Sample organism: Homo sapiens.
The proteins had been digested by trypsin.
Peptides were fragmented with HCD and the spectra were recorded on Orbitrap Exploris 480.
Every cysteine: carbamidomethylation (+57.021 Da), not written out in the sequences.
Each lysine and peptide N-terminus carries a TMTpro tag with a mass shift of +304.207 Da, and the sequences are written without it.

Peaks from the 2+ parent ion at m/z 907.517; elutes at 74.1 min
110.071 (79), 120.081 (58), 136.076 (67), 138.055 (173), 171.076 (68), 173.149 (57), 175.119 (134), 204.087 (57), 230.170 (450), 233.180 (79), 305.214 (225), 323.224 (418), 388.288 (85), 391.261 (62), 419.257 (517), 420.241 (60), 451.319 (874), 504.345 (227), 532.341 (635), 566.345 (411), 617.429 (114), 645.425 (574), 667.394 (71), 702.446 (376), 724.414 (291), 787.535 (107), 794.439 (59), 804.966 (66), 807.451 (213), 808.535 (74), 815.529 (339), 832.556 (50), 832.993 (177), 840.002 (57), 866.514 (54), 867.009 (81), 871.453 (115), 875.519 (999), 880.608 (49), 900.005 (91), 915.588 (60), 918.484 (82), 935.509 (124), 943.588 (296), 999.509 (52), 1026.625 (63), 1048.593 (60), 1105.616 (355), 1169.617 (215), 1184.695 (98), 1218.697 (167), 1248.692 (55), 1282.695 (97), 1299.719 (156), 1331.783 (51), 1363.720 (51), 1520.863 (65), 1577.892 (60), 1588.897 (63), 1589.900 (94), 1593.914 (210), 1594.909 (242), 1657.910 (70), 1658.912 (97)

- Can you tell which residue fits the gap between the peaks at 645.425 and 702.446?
  The step is 57.021; glycine (G) has residue mass 57.021 and matches it.

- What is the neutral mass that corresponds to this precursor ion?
  1813.019 Da, calculated as (m/z − 1.00728) × 2.

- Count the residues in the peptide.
  Its length is 11 residues.

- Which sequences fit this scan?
  NIIGLQM(+15.99)GTN(+0.98)K
Certainty: 0.99

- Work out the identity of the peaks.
  p-64^2+ 875.519
y1 451.319
b2 532.341
b3 645.425
b1 419.257
y2 566.345
b4 702.446
y8-64 1105.616
b5 815.529
b6 943.588
y4 724.414
a2 504.345
intact tag 305.214
y8 1169.617
y5-64 807.451
y9-64 1218.697
b10-64 1299.719
y6-64 935.509
y5 871.453
a3 617.429
a5 787.535
b9-64 1184.695
y9 1282.695
y3 667.394
b7-64 1026.625
a1 391.261
a6 915.588
y7-64 1048.593
b9 1248.692
y6 999.509
b10 1363.720
y10-64 1331.783

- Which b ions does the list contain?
  b1, b2, b3, b4, b5, b6, b9 and b10.